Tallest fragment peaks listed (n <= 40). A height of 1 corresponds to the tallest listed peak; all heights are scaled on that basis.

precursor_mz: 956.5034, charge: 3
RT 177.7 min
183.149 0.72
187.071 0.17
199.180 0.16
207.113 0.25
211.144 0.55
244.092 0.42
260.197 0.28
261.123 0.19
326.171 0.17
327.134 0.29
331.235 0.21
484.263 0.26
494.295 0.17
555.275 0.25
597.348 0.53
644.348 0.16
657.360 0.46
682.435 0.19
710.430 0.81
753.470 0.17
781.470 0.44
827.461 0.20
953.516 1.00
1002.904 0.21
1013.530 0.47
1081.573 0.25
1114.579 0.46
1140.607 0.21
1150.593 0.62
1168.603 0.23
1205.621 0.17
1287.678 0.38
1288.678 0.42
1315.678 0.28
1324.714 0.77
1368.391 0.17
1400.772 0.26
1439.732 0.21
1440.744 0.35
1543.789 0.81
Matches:
1) GRGNVLLAGDAGSFIDPLTGEGIYYALK | 99%
PTMs: none | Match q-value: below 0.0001 | From protein: Geranylgeranyl hydrogenase BchP, putative (CT1232, Q8KD24) | Location: 280-307
Peak identities: {"183.149": "int(PL-CO)", "187.071": "int(DA)", "211.144": "int(PL)", "244.092": "int(AGD)", "260.197": "y2", "326.171": "int(IDP)", "327.134": "int(YY)", "331.235": "y3", "484.263": "b5", "494.295": "y4", "555.275": "int(PLTGEG)", "597.348": "b6", "657.360": "y5", "682.435": "a7", "710.430": "b7", "753.470": "a8", "781.470": "b8", "827.461": "y7", "953.516": "b10", "1013.530": "y9", "1081.573": "b12", "1114.579": "y10", "1140.607": "a13", "1150.593": "b13-H2O", "1168.603": "b13", "1287.678": "a14", "1288.678": "a14+i", "1315.678": "b14", "1324.714": "y12", "1439.732": "y13", "1440.744": "y13+i", "1543.789": "b16"}

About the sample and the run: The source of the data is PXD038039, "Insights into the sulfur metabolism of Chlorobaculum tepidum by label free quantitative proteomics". Source organism: Chlorobaculum tepidum TLS. Recorded for this sample: material: whole cell lysate; time: 40 hours post incubation. Protease: trypsin. Fragmentation type: HCD.